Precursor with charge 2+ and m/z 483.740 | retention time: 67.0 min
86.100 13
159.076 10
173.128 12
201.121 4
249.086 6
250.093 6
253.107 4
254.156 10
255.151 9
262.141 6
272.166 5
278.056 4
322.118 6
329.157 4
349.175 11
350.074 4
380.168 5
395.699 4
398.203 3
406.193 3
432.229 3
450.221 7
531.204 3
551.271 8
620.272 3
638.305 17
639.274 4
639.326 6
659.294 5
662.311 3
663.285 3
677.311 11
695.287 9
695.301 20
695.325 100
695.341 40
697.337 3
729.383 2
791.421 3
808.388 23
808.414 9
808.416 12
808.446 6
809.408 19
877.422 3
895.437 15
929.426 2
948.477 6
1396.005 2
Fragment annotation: y(2) = 262.141 | y(3) = 349.175 | y(4) = 450.221 | y(5) = 551.271 | y(6) = 638.305 | y(7) = 695.325 | y(8) = 808.414 | y(9) = 895.437 | b(2) = 159.076 | b(3) = 272.166 | y(7)-H2O = 677.311 | y(8)-H2O²⁺ = 395.699 | y(9)-H2O = 877.422 | b(3)-H2O = 254.156 | b(5)-H2O = 398.203
Candidate sequences:
  ASIGSTTSDK (99%)
Mods: none | Calculated monoisotopic mass: 965.4666 Da | Matched intensity: 46% | Bonds covered: 8 of 9 | From protein: Flagellin A (flaA, P0A0S1) | Protein positions: 159-168 | Organism: Helicobacter pylori | Observed mass: 965.465 Da | Residues whose order the peaks leave open: D9-K10

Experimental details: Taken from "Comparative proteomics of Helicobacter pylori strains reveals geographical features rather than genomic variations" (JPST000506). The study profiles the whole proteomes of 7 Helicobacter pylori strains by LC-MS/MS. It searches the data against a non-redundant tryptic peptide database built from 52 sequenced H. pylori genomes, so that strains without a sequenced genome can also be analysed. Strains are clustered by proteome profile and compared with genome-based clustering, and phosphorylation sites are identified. Experimental condition: organism: Helicobacter pylori. enzyme=trypsin.